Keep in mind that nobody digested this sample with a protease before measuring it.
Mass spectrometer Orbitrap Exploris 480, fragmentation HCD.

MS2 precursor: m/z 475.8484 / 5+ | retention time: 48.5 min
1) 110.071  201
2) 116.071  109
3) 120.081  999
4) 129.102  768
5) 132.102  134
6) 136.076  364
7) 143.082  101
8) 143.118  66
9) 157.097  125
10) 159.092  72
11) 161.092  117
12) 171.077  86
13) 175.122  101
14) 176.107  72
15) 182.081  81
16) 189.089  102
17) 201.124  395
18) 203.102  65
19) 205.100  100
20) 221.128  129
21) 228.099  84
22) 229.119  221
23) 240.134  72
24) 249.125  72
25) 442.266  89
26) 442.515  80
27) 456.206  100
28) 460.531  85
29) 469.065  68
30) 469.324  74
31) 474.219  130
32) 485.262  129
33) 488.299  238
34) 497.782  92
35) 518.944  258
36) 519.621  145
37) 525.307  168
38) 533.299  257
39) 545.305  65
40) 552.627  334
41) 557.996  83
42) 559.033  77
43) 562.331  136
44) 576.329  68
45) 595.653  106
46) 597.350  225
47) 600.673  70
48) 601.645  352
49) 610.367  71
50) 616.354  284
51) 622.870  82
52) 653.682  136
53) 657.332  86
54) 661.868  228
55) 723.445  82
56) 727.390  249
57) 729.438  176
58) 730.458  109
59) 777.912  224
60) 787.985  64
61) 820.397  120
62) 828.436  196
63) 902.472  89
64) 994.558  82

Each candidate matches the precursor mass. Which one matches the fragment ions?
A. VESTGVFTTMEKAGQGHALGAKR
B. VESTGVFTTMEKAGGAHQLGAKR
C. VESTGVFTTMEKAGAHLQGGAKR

VESTGVFTTMEKAGAHLQGGAKR, choice C.

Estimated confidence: 99%
Fragment ions: 175.122 y1 +R, 488.299 y5, 616.354 y6 +Q, 729.438 y7 +L, 994.558 y10 +GAH, 497.782 y10 2+, 533.299 y11 2+ +A, 597.350 y12 2+ +K, 661.868 y13 2+ +E, 727.390 y14 2+ +M, 485.262 y14 3+, 777.912 y15 2+ +T, 518.944 y15 3+, 828.436 y16 2+ +T, 552.627 y16 3+, 601.645 y17 3+ +F, 653.682 y19 3+ +GV, 229.119 b2 +VE, 474.219 b5 +STG, 456.206 b5-H2O, 201.124 a2, 129.102 int. GV-CO, 157.097 int. GV, 161.092 int. ST-CO, 171.077 int. ST-H2O, 189.089 int. ST, 203.102 int. TT, 221.128 int. FT-CO, 249.125 int. FT, 110.071 immonium H, 120.081 immonium F